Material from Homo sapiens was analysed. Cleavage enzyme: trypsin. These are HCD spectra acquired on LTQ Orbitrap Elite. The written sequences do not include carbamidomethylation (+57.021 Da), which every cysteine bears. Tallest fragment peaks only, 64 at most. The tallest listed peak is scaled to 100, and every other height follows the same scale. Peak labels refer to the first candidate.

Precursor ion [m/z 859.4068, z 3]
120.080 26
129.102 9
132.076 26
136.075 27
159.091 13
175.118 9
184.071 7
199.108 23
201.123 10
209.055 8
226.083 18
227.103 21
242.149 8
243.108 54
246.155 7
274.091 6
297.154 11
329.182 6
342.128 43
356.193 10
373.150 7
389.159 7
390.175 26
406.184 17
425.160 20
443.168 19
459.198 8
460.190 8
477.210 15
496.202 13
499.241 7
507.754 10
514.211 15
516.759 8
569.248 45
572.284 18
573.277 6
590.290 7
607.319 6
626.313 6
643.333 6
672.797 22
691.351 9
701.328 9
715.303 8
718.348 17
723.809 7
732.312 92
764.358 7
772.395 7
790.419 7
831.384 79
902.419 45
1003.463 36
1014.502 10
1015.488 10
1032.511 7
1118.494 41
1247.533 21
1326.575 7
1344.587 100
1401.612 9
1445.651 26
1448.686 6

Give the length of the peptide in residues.
22 residues in total.

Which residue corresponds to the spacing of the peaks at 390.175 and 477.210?
For a gap of 87.035, the match is serine (S), with residue mass 87.032.

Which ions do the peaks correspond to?
175.118 is y1 +R, 246.155 is y2 +A, 406.184 is y3 +C, 569.248 is y4 +Y, 732.312 is y5 +Y, 831.384 is y6 +V, 902.419 is y7 +A, 1003.463 is y8 +T, 1118.494 is y9 +D, 1247.533 is y10 +E, 1344.587 is y11 +P, 672.797 is y11^2, 1445.651 is y12 +T, 243.108 is b2 +NQ, 390.175 is b3 +F, 477.210 is b4 +S, 590.290 is b5 +L, 718.348 is b6 +Q, 1032.511 is b9 +LNS, 389.159 is y3-NH3, 1326.575 is y11-H2O, 226.083 is b2-NH3, 373.150 is b3-NH3, 459.198 is b4-H2O, 572.284 is b5-H2O, 701.328 is b6-NH3, 1014.502 is b9-H2O, 1015.488 is b9-NH3, 199.108 is internal-TP, 201.123 is internal-SL, 227.103 is internal-PE, 242.149 is internal-LQ, 329.182 is internal-SLQ, 342.128 is internal-PED, 356.193 is internal-QLN, 514.211 is internal-PEDTA, 120.080 is Imm-F, 136.075 is Imm-Y

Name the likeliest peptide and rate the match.
NQFSLQLNSVTPEDTAVYYCAR [0.99]

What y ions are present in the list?
y1, y2, y3, y4, y5, y6, y7, y8, y9, y10, y11 and y12.

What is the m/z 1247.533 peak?
m/z 1247.533 = y10; the last 10 residues (EDTAVYYCAR), charge 1+.

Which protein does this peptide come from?
Immunoglobulin heavy variable 6-1 (IGHV6-1, A0A0B4J1U7), residues 100 to 121.